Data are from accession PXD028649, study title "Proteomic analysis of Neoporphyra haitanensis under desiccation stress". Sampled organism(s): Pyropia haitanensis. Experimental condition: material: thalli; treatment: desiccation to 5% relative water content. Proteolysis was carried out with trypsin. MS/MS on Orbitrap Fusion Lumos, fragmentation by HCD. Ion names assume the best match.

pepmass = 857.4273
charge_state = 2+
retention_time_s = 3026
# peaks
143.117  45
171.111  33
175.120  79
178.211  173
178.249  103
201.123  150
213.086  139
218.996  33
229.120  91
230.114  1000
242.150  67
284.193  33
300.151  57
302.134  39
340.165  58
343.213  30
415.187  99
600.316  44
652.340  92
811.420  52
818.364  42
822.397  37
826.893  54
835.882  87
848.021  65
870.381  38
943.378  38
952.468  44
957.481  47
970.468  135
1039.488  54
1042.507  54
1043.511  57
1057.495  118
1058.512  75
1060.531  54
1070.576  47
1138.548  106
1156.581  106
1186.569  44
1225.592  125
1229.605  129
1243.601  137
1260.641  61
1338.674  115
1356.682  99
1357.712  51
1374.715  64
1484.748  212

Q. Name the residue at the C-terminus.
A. Asparagine [N].

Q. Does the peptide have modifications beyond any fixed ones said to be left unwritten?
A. The answer is no.

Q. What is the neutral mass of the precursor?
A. With 1.00728 as the proton mass, (m/z − 1.00728) × 2 = 1712.840 Da.

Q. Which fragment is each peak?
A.
230.114: y2
1186.569: y11
229.120: b2
300.151: b3
415.187: b4
970.468: b9
1057.495: b10
1156.581: b11
1243.601: b12
1356.682: b13
1484.748: b14
213.086: y2-17
340.165: y3-18
952.468: b9-18
1039.488: b10-18
1138.548: b11-18
1225.592: b12-18
1338.674: b13-18
201.123: a2
242.150: int. LQ

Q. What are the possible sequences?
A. DLADITGFHSVSLQPN
Chance of being right: 0.99